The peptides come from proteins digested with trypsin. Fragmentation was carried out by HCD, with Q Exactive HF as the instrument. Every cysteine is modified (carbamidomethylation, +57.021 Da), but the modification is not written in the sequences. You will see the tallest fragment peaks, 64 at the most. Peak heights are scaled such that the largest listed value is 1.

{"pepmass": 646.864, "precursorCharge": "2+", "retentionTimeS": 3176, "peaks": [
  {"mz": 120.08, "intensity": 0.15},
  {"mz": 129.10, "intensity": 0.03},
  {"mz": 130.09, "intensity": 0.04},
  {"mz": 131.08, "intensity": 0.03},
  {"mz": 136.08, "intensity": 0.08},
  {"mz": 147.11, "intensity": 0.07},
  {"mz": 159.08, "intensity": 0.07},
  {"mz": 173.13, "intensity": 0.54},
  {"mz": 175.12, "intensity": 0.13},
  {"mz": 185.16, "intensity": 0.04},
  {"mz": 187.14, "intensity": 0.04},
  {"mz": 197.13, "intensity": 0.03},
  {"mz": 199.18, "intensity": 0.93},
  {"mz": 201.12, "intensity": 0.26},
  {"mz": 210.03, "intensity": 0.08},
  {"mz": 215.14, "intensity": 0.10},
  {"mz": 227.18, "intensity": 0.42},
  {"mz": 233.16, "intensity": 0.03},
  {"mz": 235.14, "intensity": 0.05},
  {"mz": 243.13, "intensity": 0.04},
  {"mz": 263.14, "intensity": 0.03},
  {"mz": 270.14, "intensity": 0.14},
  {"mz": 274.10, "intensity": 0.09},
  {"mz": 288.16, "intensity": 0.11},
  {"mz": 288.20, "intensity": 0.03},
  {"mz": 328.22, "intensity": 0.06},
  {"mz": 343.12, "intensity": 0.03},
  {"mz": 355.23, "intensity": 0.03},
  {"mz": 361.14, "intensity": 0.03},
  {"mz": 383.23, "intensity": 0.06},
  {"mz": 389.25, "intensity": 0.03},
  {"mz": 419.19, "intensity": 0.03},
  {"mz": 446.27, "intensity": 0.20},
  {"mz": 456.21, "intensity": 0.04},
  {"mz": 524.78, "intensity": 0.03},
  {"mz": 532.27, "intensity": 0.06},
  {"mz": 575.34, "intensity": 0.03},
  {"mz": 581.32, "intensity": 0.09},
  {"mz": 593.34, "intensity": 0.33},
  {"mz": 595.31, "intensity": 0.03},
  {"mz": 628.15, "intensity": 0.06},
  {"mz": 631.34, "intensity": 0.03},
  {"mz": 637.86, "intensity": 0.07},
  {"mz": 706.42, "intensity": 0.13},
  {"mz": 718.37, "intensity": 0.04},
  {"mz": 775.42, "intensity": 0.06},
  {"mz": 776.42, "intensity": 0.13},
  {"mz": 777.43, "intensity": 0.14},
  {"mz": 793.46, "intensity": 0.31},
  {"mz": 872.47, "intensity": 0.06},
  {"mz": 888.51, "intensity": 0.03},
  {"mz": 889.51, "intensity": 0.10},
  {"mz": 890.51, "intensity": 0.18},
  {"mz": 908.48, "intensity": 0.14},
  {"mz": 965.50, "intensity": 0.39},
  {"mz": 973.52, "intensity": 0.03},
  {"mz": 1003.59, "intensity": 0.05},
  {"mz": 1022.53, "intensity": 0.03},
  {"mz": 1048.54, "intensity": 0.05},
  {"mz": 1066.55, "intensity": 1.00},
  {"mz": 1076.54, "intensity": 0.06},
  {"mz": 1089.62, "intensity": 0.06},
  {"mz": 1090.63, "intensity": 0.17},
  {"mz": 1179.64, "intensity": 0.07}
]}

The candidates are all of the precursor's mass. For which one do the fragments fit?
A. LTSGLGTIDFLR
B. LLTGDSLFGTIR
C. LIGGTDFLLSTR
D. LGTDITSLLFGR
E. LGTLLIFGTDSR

Answer: B

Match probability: 99%
Assigned peaks:
y10: 1066.55
a2: 199.18
int(SL-CO): 173.13
b2: 227.18
y9: 965.50
y5: 593.34
y7: 793.46
int(SL): 201.12
y4: 446.27
immonium F: 120.08
y8: 908.48
y7-NH3: 776.42
y6: 706.42
y1: 175.12
int(LT): 215.14
int(TGD): 274.10
y11-H2O^2+: 581.32
int(TG): 159.08
prec-H2O^2+: 637.86
y11: 1179.64
b3: 328.22
y10-H2O: 1048.54
int(LT-CO): 187.14
y2: 288.20
int(LT-H2O): 197.13
int(TGDS): 361.14
int(TG-CO): 131.08
y3: 389.25
y10-H2O^2+: 524.78